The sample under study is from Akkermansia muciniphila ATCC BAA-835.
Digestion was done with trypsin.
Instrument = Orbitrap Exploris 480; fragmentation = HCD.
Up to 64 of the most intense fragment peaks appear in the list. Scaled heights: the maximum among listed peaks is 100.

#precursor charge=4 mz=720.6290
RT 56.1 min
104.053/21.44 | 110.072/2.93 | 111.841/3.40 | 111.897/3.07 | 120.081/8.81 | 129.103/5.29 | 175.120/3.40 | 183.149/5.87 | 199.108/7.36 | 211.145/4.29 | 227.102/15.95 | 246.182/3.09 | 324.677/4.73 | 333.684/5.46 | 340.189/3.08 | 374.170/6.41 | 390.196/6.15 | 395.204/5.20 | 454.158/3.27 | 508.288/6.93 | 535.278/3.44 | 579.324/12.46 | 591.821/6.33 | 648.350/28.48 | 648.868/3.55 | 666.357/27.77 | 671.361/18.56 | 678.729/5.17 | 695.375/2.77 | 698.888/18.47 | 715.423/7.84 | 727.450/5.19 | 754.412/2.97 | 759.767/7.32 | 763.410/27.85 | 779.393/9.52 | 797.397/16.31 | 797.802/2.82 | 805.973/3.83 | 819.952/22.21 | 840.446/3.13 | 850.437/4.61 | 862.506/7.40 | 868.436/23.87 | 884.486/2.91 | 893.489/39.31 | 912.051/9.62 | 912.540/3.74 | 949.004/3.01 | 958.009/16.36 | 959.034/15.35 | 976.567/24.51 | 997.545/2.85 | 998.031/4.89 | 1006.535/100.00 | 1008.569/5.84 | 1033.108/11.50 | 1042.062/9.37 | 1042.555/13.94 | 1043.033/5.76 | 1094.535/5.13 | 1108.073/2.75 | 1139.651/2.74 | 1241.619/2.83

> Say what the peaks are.
y17^2+ 1006.54; y15^2+ 893.49; b7-H2O 648.35; y13^2+ 763.41; b7 666.36; b9 868.44; y14^2+ 819.95; Imm-M 104.05; y17^3+ 671.36; y12^2+ 698.89; y16^2+ 958.01; b8 797.40; internal PE 227.10; y18^2+ isotope 1042.56; b6 579.32; b8-H2O 779.39; y18^2+ 1042.06; Imm-F 120.08; internal PE-CO 199.11; b5 508.29; internal PEF 374.17; y10^2+ 591.82; b8-H2O^2+ 390.20; b7^2+ 333.68; b4 395.20; b11 1094.54; y17-NH3^2+ 998.03; b7-H2O^2+ 324.68; b9-H2O 850.44; y9^2+ 535.28; y1 175.12; a9 840.45; y16-H2O^2+ 949.00; y13-H2O^2+ 754.41; Imm-H 110.07; y15-H2O^2+ 884.49

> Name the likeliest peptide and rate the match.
{"HSGLLASMAPEFLETLLQSAAAYRFR": "99%"}

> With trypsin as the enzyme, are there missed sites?
Missed cleavage count: 1; located after R24.